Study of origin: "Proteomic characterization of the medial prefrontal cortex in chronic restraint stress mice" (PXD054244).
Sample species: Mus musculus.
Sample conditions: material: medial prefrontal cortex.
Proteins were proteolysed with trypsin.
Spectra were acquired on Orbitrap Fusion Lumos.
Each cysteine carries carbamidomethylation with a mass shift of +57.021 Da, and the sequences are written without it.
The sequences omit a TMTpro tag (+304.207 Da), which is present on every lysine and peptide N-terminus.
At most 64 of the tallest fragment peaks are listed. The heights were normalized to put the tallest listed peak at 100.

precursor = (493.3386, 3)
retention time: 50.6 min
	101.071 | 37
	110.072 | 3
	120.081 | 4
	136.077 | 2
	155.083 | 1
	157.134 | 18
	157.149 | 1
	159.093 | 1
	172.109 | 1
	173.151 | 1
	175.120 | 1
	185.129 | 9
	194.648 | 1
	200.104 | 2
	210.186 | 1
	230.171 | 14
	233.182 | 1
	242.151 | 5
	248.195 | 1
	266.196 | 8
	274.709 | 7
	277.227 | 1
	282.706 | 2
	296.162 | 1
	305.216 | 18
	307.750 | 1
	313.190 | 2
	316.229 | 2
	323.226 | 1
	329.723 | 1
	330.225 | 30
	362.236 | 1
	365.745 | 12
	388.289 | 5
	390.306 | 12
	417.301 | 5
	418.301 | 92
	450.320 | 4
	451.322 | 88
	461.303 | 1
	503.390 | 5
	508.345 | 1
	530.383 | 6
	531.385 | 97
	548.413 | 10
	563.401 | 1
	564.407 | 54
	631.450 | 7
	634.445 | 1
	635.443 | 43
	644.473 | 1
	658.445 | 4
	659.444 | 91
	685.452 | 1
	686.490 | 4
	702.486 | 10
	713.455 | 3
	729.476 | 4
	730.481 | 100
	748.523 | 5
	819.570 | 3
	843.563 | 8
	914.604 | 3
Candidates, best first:
1. LIQALALK - secure, 99%
PTMs: only the fixed ones | Intensity explained: 83% | Backbone bonds with an ion: 7 of 7 | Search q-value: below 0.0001 | From protein: Leucine-rich PPR motif-containing protein, mitochondrial (Lrpprc, Q6PB66) | Neutral mass: 1476.994 Da | Residues the ladder does not order: none
Ion assignments:
	101.071 | 37 <Imm-Q>
	110.072 | 3 <unknown>
	120.081 | 4 <unknown>
	136.077 | 2 <unknown>
	155.083 | 1 <unknown>
	157.134 | 18 <internal-AL-CO>
	157.149 | 1 <unknown>
	159.093 | 1 <unknown>
	172.109 | 1 <internal-QA-CO>
	173.151 | 1 <unknown>
	175.120 | 1 <unknown>
	185.129 | 9 <internal-AL>
	194.648 | 1 <unknown>
	200.104 | 2 <internal-QA>
	210.186 | 1 <unknown>
	230.171 | 14 <unknown>
	233.182 | 1 <unknown>
	242.151 | 5 <internal-IQ>
	248.195 | 1 <unknown>
	266.196 | 8 <unknown>
	274.709 | 7 <unknown>
	277.227 | 1 <unknown>
	282.706 | 2 <y2 2+>
	296.162 | 1 <unknown>
	305.216 | 18 <intact tag>
	307.750 | 1 <unknown>
	313.190 | 2 <internal-IQA>
	316.229 | 2 <unknown>
	323.226 | 1 <unknown>
	329.723 | 1 <unknown>
	330.225 | 30 <unknown>
	362.236 | 1 <unknown>
	365.745 | 12 <unknown>
	388.289 | 5 <unknown>
	390.306 | 12 <a1>
	417.301 | 5 <unknown>
	418.301 | 92 <b1>
	450.320 | 4 <unknown>
	451.322 | 88 <y1>
	461.303 | 1 <unknown>
	503.390 | 5 <a2>
	508.345 | 1 <unknown>
	530.383 | 6 <unknown>
	531.385 | 97 <b2>
	548.413 | 10 <unknown>
	563.401 | 1 <unknown>
	564.407 | 54 <y2>
	631.450 | 7 <a3>
	634.445 | 1 <unknown>
	635.443 | 43 <y3>
	644.473 | 1 <unknown>
	658.445 | 4 <unknown>
	659.444 | 91 <b3>
	685.452 | 1 <unknown>
	686.490 | 4 <unknown>
	702.486 | 10 <a4>
	713.455 | 3 <b4-NH3>
	729.476 | 4 <unknown>
	730.481 | 100 <b4>
	748.523 | 5 <y4>
	819.570 | 3 <y5>
	843.563 | 8 <b5>
	914.604 | 3 <b6>